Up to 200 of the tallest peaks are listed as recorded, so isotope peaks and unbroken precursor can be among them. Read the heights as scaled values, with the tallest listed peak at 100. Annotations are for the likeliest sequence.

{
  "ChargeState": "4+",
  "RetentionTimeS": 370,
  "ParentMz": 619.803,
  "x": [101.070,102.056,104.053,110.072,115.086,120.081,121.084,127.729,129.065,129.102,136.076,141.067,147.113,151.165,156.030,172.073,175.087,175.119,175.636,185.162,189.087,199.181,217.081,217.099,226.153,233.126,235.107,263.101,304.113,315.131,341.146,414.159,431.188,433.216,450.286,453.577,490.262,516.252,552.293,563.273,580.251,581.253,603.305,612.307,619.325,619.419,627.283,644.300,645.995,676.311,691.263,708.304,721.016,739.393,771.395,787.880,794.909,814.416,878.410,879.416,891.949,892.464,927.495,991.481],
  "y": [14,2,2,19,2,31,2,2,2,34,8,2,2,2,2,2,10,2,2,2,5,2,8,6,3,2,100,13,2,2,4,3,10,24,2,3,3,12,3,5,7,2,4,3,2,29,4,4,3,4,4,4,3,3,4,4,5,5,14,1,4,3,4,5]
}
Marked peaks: y1 +R = 175.119, y4 +GSN = 433.216, y5 +M(ox) = 580.251, y6 +Q = 708.304, y8 +GL = 878.410, y9 +I = 991.481, y14^2 = 771.395, y16^2 +LQ = 891.949, b2 +DF = 263.101, y5-64 = 516.252, y8-64 = 814.416, y8-17^2 = 431.188, y9-64 = 927.495, y14-64^2 = 739.393, a2 = 235.107, internal TD-28 = 189.087, internal TD = 217.081, internal TDS = 304.113, internal QEG = 315.131, imm(Q) = 101.070, imm(E) = 102.056, imm(M) = 104.053, imm(H) = 110.072, imm(F) = 120.081, imm(F) iso1 = 121.084, y5 iso1 = 581.253, y8 iso1 = 879.416
Call: DFTDSQLQEGKHVIGLQM(ox)GSNR (prob. 0.90)
Modifications: oxidation on M18; Chemical formula: C103H166N32O37S; Theoretical neutral mass: 2475.1812 Da; Protein match: Transgelin (Tagln, P37804); Residues the ladder does not order: D1-F2, T3-Q6, L7-Q8, E9-V13, G15-L16, G19-N21

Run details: Origin (species): Mus musculus. Sample details: extract: 80% acetonitrile supernatant, HLB solid phase extraction, reduced and alkylated peptides. The protein sample was treated with trypsin for digestion. Which instrument? Q Exactive.